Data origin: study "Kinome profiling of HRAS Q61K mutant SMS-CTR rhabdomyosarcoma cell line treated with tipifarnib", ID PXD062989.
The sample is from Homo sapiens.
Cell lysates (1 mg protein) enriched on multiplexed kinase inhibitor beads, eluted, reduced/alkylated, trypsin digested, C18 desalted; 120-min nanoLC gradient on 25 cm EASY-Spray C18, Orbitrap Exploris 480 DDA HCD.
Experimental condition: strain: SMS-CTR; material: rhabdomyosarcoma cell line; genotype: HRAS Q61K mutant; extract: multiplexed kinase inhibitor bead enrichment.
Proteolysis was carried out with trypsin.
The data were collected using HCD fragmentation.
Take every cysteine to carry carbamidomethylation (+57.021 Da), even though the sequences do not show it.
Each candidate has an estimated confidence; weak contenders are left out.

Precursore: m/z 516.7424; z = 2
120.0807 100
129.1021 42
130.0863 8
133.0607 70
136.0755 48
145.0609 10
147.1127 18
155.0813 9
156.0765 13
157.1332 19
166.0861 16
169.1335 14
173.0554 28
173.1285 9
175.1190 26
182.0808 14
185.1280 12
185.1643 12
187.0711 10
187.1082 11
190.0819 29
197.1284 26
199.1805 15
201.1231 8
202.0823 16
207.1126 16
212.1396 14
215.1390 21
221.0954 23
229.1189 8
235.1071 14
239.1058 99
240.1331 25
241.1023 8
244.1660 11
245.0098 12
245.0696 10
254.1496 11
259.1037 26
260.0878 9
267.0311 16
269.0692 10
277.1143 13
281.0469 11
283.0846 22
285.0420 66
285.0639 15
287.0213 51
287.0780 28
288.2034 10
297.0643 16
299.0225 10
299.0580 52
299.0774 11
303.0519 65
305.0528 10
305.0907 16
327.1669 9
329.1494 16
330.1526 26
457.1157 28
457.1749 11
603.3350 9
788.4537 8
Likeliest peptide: SNGLGPVMSGN
Certainty: 0.65
Lower-ranked matches: nothing close
Peaks accounted for: 133.06 is y1, 190.08 is y2, 173.06 is y2-NH3, 259.10 is b3, 202.08 is b2, 277.11 is y3, 260.09 is y3-NH3